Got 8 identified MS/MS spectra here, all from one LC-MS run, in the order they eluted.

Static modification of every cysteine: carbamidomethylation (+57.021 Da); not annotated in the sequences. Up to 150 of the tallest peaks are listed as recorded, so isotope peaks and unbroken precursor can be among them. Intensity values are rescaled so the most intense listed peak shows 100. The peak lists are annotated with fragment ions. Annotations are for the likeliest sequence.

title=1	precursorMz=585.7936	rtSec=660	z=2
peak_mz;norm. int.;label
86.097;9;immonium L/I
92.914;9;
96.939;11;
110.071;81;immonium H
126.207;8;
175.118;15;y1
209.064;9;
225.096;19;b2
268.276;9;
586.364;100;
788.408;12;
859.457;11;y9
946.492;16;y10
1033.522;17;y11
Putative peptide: HSSAGAAETLAR [high]
Chemical formula: C47H79N17O18 | Explained intensity: 52% | Observed mass: 1169.573 Da

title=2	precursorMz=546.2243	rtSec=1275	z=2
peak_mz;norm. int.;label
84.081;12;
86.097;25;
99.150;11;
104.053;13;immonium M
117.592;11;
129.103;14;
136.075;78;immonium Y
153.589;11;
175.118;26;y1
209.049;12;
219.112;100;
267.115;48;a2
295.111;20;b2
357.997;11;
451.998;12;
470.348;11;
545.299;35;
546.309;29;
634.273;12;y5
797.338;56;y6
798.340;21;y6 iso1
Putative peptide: YMYEESNR [high]
Chemical formula: C46H66N12O17S | Explained intensity: 48% | Observed mass: 1090.434 Da

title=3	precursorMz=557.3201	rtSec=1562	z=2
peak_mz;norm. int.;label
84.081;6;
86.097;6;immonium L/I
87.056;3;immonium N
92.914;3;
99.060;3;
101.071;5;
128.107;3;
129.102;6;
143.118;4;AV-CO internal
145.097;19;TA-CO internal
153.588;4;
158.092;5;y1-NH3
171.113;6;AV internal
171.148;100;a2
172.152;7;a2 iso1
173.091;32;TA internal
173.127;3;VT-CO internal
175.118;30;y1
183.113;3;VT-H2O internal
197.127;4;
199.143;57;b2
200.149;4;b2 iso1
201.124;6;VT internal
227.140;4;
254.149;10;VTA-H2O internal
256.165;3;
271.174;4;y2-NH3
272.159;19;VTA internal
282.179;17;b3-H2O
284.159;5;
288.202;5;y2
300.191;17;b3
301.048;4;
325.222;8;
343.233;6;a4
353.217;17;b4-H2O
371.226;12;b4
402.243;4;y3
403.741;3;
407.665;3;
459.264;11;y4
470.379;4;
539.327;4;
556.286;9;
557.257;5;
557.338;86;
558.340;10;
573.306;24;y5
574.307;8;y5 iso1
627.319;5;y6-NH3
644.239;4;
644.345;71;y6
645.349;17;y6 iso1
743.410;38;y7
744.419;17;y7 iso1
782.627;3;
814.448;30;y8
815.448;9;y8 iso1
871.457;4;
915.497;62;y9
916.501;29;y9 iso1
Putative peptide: VVTAVANGNLR [very high]
Chemical formula: C47H84N16O15 | Explained intensity: 79% | Observed mass: 1112.626 Da

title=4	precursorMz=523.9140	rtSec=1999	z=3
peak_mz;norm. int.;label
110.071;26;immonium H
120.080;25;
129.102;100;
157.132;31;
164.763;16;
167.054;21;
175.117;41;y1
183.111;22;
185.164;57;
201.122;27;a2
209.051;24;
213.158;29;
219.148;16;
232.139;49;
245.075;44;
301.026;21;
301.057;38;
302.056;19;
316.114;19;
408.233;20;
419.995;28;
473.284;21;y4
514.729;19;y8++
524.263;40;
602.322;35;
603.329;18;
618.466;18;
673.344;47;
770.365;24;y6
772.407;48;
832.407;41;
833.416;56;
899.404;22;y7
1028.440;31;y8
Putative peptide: LDEAIEECHNAIR [high]
Chemical formula: C64H104N20O24S | Explained intensity: 19% | Observed mass: 1568.720 Da

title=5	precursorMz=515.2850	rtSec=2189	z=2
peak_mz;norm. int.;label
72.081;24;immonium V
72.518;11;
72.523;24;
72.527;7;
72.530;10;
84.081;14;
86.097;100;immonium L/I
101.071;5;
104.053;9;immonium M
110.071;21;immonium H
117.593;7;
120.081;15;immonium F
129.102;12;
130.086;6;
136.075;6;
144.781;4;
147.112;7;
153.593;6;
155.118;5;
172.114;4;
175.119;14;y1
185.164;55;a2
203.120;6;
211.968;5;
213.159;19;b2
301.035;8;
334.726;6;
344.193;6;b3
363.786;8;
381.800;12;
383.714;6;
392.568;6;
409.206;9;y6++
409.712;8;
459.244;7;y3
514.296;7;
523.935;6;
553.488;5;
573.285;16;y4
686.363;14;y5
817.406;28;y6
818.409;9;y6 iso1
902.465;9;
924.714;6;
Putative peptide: IVMLNHFR [very high]
Chemical formula: C47H76N14O10S | Explained intensity: 61% | Observed mass: 1028.555 Da

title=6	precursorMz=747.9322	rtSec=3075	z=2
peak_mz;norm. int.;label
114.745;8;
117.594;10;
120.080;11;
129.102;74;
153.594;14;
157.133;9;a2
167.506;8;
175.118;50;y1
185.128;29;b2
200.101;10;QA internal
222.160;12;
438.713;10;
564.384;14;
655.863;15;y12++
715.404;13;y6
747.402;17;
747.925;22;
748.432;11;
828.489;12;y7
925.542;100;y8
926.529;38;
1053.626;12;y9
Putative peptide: LAAGEKPLLQALDR [high]
Chemical formula: C66H115N19O20 | Explained intensity: 50% | Observed mass: 1493.850 Da

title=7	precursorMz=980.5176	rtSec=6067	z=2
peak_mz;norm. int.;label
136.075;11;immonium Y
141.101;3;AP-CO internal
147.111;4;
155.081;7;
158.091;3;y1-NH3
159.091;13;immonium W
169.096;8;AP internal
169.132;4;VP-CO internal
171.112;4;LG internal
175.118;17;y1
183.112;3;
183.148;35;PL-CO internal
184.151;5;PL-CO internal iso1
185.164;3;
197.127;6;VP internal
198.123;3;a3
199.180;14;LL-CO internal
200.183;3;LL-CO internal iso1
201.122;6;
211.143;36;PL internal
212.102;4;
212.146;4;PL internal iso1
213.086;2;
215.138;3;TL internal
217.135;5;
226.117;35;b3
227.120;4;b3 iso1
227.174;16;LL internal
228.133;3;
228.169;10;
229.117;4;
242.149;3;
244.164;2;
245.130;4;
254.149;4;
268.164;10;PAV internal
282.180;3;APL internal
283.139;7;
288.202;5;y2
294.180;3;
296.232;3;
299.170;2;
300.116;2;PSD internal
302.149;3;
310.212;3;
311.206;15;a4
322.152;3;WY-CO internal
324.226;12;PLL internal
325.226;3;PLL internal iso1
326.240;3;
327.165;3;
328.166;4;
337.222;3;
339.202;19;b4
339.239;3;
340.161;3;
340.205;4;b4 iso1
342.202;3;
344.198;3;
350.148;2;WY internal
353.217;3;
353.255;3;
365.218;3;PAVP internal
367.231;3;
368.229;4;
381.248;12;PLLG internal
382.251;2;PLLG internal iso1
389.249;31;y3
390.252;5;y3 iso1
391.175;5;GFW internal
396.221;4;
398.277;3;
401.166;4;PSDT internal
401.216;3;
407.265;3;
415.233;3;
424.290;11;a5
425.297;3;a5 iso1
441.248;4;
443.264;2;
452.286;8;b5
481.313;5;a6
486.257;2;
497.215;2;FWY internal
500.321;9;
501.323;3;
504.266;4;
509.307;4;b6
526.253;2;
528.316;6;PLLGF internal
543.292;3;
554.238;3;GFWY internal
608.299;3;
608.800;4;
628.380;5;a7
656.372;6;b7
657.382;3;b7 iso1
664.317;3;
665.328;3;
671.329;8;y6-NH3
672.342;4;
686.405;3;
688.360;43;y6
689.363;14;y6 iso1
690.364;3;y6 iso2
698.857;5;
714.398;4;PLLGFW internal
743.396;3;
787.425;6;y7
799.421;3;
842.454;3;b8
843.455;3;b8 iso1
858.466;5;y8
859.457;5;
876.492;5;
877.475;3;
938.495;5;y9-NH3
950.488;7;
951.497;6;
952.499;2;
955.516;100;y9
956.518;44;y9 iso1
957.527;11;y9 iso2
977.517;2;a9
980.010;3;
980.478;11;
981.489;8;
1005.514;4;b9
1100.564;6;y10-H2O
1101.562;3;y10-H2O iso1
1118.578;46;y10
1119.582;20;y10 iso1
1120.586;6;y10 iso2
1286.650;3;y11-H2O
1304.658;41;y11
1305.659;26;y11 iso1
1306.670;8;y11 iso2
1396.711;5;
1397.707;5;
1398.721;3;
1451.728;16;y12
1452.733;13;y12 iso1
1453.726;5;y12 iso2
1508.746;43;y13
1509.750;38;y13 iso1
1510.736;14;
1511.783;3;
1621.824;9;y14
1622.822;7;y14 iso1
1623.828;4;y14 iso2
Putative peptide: GAPLLGFWYPAVPSDTLR [very high]
Chemical formula: C94H138N22O24 | Explained intensity: 78% | Observed mass: 1959.021 Da

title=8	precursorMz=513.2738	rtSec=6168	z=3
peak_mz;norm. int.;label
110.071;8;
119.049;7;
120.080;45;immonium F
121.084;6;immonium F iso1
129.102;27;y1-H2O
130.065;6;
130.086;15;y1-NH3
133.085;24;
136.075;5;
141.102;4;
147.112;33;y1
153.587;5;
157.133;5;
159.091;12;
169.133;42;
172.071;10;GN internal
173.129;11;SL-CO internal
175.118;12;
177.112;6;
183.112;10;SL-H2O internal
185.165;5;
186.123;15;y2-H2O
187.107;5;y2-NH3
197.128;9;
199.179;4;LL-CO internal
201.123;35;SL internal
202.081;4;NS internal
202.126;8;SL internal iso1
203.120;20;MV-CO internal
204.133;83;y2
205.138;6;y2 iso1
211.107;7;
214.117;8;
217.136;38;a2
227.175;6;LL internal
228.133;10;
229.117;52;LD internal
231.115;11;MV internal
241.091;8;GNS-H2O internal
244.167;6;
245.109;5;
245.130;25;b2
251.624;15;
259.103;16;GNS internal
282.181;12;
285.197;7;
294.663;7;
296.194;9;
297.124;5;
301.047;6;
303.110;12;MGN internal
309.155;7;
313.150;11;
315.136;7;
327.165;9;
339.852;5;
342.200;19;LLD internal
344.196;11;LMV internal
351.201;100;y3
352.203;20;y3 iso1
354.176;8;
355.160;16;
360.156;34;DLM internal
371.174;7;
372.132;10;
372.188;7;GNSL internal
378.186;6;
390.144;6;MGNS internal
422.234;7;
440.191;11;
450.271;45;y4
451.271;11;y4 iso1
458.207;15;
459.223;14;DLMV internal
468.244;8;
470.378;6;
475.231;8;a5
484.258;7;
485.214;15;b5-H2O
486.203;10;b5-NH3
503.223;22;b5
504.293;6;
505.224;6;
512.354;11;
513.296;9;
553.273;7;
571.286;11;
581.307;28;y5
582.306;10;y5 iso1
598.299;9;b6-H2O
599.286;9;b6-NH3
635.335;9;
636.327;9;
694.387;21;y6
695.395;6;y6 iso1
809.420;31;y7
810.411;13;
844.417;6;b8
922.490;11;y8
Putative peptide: LMGNSLLDLMVFGK [very high]
Chemical formula: C69H116N16O19S2 | Explained intensity: 67% | Observed mass: 1536.800 Da

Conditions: The sample was obtained from Nitrospira moscoviensis. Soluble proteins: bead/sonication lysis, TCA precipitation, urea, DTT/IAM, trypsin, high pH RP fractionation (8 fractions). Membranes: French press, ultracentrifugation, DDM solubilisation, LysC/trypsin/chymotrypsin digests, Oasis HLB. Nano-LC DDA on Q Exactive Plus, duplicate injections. Protein cleavage by trypsin.